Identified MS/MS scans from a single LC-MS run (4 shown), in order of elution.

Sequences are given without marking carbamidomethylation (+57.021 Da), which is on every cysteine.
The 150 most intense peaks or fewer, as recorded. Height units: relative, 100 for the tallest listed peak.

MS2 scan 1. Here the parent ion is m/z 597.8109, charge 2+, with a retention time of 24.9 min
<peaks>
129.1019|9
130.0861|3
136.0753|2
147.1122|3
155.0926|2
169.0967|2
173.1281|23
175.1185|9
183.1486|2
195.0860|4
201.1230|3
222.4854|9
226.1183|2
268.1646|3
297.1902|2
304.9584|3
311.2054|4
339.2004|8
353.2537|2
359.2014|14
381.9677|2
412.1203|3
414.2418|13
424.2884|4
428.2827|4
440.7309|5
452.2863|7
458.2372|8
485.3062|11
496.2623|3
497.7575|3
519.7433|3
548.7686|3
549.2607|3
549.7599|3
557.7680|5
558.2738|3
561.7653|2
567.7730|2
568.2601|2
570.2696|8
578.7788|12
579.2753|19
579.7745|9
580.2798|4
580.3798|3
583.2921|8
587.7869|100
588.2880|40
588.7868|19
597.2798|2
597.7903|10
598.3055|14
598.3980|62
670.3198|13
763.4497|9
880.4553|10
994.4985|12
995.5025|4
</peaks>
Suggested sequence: SLGGPLSSHPSR
Conf.: 99%
Lower-ranked matches: none
Annotated peaks: a2 173.13 | y1 175.12 | b2 201.12 | int GPL 268.16 | y3 359.20 | y8²⁺ 440.73 | b10-H2O²⁺ 458.24 | y4 496.26 | y10²⁺ 497.76 | y5 583.29 | y6 670.32 | y8 880.46 | y10 994.50 | y10 13C 995.50

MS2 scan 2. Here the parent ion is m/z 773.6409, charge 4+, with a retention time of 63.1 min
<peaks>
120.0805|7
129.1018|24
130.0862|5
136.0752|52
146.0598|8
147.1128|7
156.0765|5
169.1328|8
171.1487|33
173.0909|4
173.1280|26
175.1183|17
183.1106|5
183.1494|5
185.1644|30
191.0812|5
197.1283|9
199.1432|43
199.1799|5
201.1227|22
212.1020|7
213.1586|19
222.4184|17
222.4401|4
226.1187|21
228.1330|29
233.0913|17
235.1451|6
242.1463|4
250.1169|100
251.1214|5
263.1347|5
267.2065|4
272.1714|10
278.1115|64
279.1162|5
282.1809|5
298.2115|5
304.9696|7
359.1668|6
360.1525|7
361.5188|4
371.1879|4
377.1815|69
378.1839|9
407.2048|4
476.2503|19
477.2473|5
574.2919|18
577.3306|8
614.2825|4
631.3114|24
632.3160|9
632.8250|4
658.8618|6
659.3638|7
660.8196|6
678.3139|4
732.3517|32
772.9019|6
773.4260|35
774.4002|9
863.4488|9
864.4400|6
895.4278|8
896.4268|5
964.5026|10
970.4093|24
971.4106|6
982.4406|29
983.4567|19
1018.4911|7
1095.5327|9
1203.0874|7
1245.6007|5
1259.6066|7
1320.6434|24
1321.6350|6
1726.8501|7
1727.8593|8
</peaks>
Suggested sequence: NYVVVLSDGPALHPAHTPQISYTGPSASGR
Conf.: 90%
Lower-ranked matches: none
Annotated peaks: imm. Y 136.08 | int VV-CO 171.15 | int LS-CO 173.13 | y1 175.12 | int LS-H2O 183.11 | int VL-CO 185.16 | int VV 199.14 | int LS 201.12 | int VL 213.16 | int PQ 226.12 | int QI 242.15 | a2 250.12 | a2 13C 251.12 | b2 278.11 | b2 13C 279.12 | int PAL 282.18 | int VVV 298.21 | b3-H2O 359.17 | b3-NH3 360.15 | b3 377.18 | b3 13C 378.18 | int PAHT 407.20 | b4 476.25 | y5 477.25 | y6 574.29 | y7-NH3 614.28 | y7 631.31 | int PAHTPQ 632.32 | y13²⁺ 660.82 | y8 732.35 | y9 895.43 | y9 13C 896.43 | y10 982.44 | y11 1095.53 | y13 1320.64 | y17 1726.85 | y17 13C 1727.86

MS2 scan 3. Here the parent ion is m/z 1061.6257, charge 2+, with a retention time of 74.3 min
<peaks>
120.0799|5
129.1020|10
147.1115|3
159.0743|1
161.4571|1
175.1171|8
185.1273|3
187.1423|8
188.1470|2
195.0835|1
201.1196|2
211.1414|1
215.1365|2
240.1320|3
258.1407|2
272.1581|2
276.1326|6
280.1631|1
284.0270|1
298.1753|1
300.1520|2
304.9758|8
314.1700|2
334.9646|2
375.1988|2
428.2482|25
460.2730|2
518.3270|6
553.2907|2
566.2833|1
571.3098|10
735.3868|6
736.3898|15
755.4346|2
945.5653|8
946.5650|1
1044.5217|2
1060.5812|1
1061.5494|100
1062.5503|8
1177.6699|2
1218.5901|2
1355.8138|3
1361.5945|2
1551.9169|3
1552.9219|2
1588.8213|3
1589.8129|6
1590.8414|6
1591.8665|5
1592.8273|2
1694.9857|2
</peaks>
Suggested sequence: ALEKEPVPSILPPPLIPPSK
Conf.: 90%
Lower-ranked matches: none
Annotated peaks: y1-H2O 129.10 | y1 147.11 | b2 185.13 | int PSI-H2O 280.16 | int PSI 298.18 | b3 314.17 | y4 428.25 | int PPPLI 518.33 | b5-H2O 553.29 | b5 571.31 | y9 945.57 | y9 13C 946.57 | b11 1177.67 | y13 1355.81 | y15 1551.92 | y15 13C 1552.92 | b16 1694.99

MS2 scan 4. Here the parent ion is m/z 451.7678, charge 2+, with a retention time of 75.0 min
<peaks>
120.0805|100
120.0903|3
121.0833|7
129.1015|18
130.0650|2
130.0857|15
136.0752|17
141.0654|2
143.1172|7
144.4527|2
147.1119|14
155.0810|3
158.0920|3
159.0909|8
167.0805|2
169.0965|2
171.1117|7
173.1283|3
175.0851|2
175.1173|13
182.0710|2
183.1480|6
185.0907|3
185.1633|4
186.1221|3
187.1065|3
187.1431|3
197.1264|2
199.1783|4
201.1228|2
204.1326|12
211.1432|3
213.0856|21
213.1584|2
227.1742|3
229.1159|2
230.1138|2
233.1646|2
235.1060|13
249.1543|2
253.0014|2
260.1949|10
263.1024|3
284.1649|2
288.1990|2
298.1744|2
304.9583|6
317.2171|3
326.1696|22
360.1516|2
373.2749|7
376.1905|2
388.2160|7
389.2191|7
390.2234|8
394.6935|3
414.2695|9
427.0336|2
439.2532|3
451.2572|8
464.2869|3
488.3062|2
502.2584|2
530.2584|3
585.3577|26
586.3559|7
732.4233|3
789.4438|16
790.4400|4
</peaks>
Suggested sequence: LGFPDILK
Conf.: 99%
Lower-ranked matches: none
Annotated peaks: imm. F 120.08 | imm. F 13C 121.08 | y1-H2O 129.10 | y1-NH3 130.09 | a2 143.12 | y1 147.11 | b2 171.11 | int PD-CO 185.09 | int IL-CO 199.18 | int DI-CO 201.12 | int PD 213.09 | int IL 227.17 | int DI 229.12 | y2 260.19 | int PDI 326.17 | int FPD 360.15 | y3 373.27 | int PDIL 439.25 | y4 488.31 | b5 530.26 | y5 585.36 | y5 13C 586.36 | y6 732.42 | y7 789.44 | y7 13C 790.44

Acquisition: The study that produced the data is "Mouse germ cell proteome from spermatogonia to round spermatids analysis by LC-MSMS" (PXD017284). The sample was prepared from Mus musculus. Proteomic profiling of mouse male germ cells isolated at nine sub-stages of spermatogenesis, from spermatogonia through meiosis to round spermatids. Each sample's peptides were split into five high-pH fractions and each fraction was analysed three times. Conditions of this sample: material: male germ cells; fraction: fraction 4. The digesting enzyme was trypsin. Fragment spectra were generated by HCD and measured on Q Exactive HF.